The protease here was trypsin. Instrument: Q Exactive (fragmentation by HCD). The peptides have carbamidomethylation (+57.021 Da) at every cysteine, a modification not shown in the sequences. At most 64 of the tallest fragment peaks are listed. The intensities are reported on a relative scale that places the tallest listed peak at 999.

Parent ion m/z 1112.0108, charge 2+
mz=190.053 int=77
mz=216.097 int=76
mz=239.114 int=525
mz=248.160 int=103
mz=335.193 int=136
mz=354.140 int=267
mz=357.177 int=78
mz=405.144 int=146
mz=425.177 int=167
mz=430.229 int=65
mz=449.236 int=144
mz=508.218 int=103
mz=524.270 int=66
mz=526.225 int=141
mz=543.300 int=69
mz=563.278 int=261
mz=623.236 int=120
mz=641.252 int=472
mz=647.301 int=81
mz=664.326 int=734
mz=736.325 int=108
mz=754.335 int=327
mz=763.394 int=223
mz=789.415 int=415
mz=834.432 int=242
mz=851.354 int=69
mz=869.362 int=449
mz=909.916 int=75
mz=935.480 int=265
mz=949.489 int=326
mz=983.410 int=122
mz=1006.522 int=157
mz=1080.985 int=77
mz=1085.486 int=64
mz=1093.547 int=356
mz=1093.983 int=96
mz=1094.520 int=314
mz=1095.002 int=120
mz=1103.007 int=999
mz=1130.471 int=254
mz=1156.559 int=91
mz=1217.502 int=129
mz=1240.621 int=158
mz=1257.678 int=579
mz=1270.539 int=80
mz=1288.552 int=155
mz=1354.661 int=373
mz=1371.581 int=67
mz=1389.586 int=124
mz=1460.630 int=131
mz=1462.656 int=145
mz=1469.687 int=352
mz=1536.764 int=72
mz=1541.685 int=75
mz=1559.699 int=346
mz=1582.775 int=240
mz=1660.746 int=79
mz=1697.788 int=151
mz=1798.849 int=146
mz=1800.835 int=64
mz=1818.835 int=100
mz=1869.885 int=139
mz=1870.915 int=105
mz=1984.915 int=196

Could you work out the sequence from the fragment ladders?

Precursor: m/z 1112.0108; charge: 2+; neutral mass: 2222.007 Da.

The y series is read from the C-terminus and starts from water plus a proton (19.018):
y2 248.160: +229.142 = possibly K + T (order not shown)
y3 335.193: +87.033 = S
y4 449.236: +114.043 = N
y5 563.278: +114.042 = N
y6 664.326: +101.048 = T
y7 763.394: +99.068 = V
y8 834.432: +71.038 = A
y9 935.480: +101.048 = T
y10 1006.522: +71.042 = A
y11 1093.547: +87.025 = S
y12 1240.621: +147.074 = F
y13 1354.661: +114.040 = N
y14 1469.687: +115.026 = D
y15 1582.775: +113.088 = L/I
y16 1697.788: +115.013 = D
y17 1798.849: +101.061 = T
y18 1869.885: +71.036 = A
y19 1984.915: +115.030 = D
Gap from the last y ion to MH+: 238.10 = possibly H + T (order not shown)

The b series is read from the N-terminus and starts from a proton (1.007):
b2 239.114: +238.107 = possibly H + T (order not shown)
b3 354.140: +115.026 = D
b4 425.177: +71.037 = A
b5 526.225: +101.048 = T
b6 641.252: +115.027 = D
b7 754.335: +113.083 = L/I
b8 869.362: +115.027 = D
b9 983.410: +114.048 = N
b10 1130.471: +147.061 = F
b11 1217.502: +87.031 = S
b12 1288.552: +71.050 = A
b13 1389.586: +101.034 = T
b14 1460.630: +71.044 = A
b15 1559.699: +99.069 = V
b16 1660.746: +101.047 = T

Combined: {238.107}DATDLDNFSATAVTNNS{229.142}. These steps give only the mass of each gap. L = Leu or Ile.

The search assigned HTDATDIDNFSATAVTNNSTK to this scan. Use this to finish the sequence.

238.107 = HT (calculated 238.107)
229.142 = TK (calculated 229.143)
Whole peptide: calculated 2222.009 Da, measured 2222.007.

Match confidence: very high
Annotated peaks:
m/z 216.097: internal TN
m/z 239.114: b2
m/z 248.160: y2
m/z 335.193: y3
m/z 354.140: b3
m/z 425.177: b4
m/z 449.236: y4
m/z 508.218: b5-H2O
m/z 526.225: b5
m/z 563.278: y5
m/z 623.236: b6-H2O
m/z 641.252: b6
m/z 647.301: y6-NH3
m/z 664.326: y6
m/z 736.325: b7-H2O
m/z 754.335: b7
m/z 763.394: y7
m/z 834.432: y8
m/z 851.354: b8-H2O
m/z 869.362: b8
m/z 935.480: y9
m/z 983.410: b9
m/z 1006.522: y10
m/z 1093.547: y11
m/z 1103.007: precursor-H2O^2+
m/z 1130.471: b10
m/z 1217.502: b11
m/z 1240.621: y12
m/z 1270.539: b12-H2O
m/z 1288.552: b12
m/z 1354.661: y13
m/z 1371.581: b13-H2O
m/z 1389.586: b13
m/z 1460.630: b14
m/z 1469.687: y14
m/z 1541.685: b15-H2O
m/z 1559.699: b15
m/z 1582.775: y15
m/z 1660.746: b16
m/z 1697.788: y16
m/z 1798.849: y17
m/z 1869.885: y18
m/z 1984.915: y19